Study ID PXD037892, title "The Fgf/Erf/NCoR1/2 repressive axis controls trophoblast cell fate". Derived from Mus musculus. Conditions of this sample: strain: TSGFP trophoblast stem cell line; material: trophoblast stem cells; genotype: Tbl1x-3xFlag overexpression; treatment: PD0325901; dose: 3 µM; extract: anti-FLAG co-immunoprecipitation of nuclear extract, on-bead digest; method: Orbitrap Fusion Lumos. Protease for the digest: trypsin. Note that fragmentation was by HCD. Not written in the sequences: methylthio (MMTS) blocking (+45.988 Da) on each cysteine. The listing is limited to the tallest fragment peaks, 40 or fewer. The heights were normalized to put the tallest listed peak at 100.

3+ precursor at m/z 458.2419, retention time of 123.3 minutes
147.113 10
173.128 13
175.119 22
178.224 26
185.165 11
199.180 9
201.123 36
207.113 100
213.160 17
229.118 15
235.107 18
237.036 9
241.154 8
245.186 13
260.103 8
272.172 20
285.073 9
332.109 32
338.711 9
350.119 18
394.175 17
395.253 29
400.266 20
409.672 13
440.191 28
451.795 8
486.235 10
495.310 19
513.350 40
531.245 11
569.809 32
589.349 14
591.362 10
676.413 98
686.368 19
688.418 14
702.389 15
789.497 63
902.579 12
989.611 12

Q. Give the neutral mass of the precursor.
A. From (m/z − 1.00728) × 3 we get 1371.704 Da.

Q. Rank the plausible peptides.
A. {"AYCSILYLKPR": "confident"}

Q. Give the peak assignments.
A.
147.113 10 unknown
173.128 13 int SI-CO
175.119 22 y1
178.224 26 unknown
185.165 11 unknown
199.180 9 unknown
201.123 36 int SI
207.113 100 a2
213.160 17 unknown
229.118 15 unknown
235.107 18 b2
237.036 9 int CS
241.154 8 unknown
245.186 13 unknown
260.103 8 unknown
272.172 20 y2
285.073 9 unknown
332.109 32 int CSI-H2O
338.711 9 y5 2+
350.119 18 int CSI
394.175 17 unknown
395.253 29 y6 2+
400.266 20 y3
409.672 13 unknown
440.191 28 unknown
451.795 8 y7 2+
486.235 10 unknown
495.310 19 y8 2+
513.350 40 y4
531.245 11 unknown
569.809 32 y9 2+
589.349 14 unknown
591.362 10 unknown
676.413 98 y5
686.368 19 unknown
688.418 14 unknown
702.389 15 unknown
789.497 63 y6
902.579 12 y7
989.611 12 y8

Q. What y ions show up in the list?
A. y1, y2, y3, y4, y5, y6, y7, y8 and y9.

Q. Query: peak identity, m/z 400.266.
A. m/z 400.266, ion y3, the last 3 residues (KPR), charge 1+.